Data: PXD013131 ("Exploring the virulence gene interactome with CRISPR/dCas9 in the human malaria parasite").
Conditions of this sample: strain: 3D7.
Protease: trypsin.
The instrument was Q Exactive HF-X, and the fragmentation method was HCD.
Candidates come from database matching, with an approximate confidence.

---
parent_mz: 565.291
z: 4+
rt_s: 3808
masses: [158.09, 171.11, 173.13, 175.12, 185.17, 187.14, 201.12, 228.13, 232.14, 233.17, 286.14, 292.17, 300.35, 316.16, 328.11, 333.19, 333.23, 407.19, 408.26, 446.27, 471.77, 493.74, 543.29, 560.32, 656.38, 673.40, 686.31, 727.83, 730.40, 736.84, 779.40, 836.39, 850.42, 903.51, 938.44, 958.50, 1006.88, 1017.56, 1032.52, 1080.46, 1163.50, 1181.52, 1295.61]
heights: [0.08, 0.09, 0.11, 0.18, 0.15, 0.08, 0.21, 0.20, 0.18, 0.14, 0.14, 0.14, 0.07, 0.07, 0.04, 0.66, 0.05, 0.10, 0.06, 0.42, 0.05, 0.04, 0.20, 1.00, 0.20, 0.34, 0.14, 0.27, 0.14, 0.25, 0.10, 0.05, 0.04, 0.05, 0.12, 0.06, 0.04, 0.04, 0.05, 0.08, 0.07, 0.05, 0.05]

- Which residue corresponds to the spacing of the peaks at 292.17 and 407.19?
  Observed 115.02, residue mass 115.03, matched to aspartate (D).

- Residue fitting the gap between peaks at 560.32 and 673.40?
  Delta = 113.08; match: leucine or isoleucine (L/I) (residue mass 113.08).

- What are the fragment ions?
  175.12: y_1+ +R, 232.14: y_2+ +G, 333.19: y_3+ +T, 446.27: y_4+ +I, 560.32: y_5+ +N, 673.40: y_6+ +L, 292.17: b_2+ +YK, 407.19: b_3+ +D, 686.31: b_12++, 736.84: b_13++ +T, 158.09: y_1-NH3+, 316.16: y_3-NH3+, 543.29: y_5-NH3+, 656.38: y_6-NH3+, 727.83: b_13-H2O++, 171.11: LG internal, 228.13: LN internal, 286.14: DLG internal

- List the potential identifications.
  #1 YKDLGNGEHLEDTILNITGR (almost certain)

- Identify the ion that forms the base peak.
  m/z 560.32 is identified as y_5+, representing the last 5 residues (NITGR), charge 1+.

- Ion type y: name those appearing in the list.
  y1, y2, y3, y4, y5 and y6.

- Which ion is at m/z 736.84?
  m/z 736.84 is assigned as b_13++, that is, the first 13 residues (YKDLGNGEHLEDT), charge 2+.